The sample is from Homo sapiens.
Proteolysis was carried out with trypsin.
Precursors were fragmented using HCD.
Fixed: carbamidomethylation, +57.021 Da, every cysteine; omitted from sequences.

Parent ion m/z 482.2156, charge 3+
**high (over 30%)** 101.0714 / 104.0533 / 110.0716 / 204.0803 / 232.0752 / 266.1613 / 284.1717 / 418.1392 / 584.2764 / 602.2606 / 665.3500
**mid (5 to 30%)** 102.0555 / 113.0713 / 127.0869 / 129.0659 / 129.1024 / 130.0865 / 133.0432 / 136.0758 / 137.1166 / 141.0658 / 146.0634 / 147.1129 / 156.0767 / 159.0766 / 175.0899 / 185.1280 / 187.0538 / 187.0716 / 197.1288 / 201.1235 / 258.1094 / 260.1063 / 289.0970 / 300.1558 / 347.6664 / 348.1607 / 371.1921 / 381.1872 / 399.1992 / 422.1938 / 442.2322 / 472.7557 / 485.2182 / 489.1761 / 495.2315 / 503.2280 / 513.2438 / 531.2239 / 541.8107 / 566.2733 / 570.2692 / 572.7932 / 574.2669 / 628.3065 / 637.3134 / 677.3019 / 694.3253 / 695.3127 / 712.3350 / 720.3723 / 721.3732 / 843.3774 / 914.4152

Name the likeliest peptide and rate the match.
CAGEIAMQANN(deam)HK (confidence 90%); alternatively CAGEIAMQAN(deam)NHK (confidence 5%)

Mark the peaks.
147.11 is y1, 284.17 is y2, 399.20 is y3, 513.24 is y4, 584.28 is y5, 712.34 is y6, 843.38 is y7, 422.19 is y7^2, 914.42 is y8, 232.08 is b2, 289.10 is b3, 418.14 is b4, 531.22 is b5, 602.26 is b6, 129.10 is y1-18, 130.09 is y1-17, 266.16 is y2-18, 381.19 is y3-18, 495.23 is y4-18, 695.31 is y6-17, 348.16 is y6-17^2, 133.04 is a1, 204.08 is a2, 503.23 is a5, 574.27 is a6, 129.07 is int AG, 159.08 is int GE-28, 185.13 is int IA, 187.07 is int GE, 258.11 is int AGE, 260.11 is int MQ, 300.16 is int GEI, 371.19 is int AGEI, 101.07 is Q immonium, 102.06 is E immonium, 104.05 is M immonium, 110.07 is H immonium

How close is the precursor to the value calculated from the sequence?
The calculated m/z equals 482.2151; accordingly, the error equals +1.0 ppm.

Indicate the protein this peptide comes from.
Neuroendocrine convertase 1 (PCSK1, P29120), residues 212 to 224.

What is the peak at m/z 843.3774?
The peak at m/z 843.3774 is y7: the last 7 residues (MQANNHK), charge 1+.

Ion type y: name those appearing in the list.
y1, y2, y3, y4, y5, y6, y7 and y8.